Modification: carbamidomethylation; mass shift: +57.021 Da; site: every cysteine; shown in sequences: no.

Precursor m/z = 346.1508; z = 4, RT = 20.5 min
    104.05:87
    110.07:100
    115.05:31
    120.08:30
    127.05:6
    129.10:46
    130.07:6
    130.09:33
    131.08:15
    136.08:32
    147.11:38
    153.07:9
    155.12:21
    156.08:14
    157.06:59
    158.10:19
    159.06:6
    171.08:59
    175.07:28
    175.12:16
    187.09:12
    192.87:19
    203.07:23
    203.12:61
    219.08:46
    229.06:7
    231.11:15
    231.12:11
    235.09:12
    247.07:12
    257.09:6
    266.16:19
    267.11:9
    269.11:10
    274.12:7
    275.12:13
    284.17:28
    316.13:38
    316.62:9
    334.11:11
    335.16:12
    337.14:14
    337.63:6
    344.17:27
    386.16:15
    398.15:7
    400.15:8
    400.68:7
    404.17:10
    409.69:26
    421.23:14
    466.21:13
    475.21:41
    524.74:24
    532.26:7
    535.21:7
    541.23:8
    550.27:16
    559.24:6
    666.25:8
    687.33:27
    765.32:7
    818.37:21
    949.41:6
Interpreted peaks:
  147.11 y1 +K
  284.17 y2 +H
  421.23 y3 +H
  550.27 y4 +E
  687.33 y5 +H
  344.17 y5^2
  818.37 y6 +M
  409.69 y6^2
  949.41 y7 +M
  475.21 y7^2
  524.74 y8^2 +V
  203.07 b2 +SD
  334.11 b3 +M
  129.10 y1-18
  130.09 y1-17
  266.16 y2-18
  532.26 y4-18
  335.16 y5-18^2
  400.68 y6-18^2
  466.21 y7-18^2
  175.07 a2
  203.12 internal-MV-28
  219.08 internal-DM-28
  231.12 internal-MV
  247.07 internal-DM
  267.11 internal-HE
  269.11 internal-MH
  275.12 internal-HH
  386.16 internal-HEH-18
  398.15 internal-MHE
  400.15 internal-MMH
  404.17 internal-HEH
  535.21 internal-MHEH
  541.23 internal-HEHH
  104.05 immonium M
  110.07 immonium H
Plausible peptides:
* SDMVMMHEHHK, probability 99%
Modified residues: none; Elemental formula: C56H88N18O17S3; Precursor error: +0.3 ppm; Cleavages seen: 9 of 10; Protein match: Peptidyl-glycine alpha-amidating monooxygenase (PAM, P19021); Position in protein: 353-363; Species: Homo sapiens; Observed mass: 1380.574 Da; Order not fixed by the main ion series: S1-D2

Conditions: Species sampled: Homo sapiens. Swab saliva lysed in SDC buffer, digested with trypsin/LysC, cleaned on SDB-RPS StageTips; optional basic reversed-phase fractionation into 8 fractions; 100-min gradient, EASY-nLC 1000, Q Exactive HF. Conditions of this sample: material: saliva; clinical group: healthy; fraction: 6. The proteins had been digested by trypsin. Peptides were fragmented with HCD.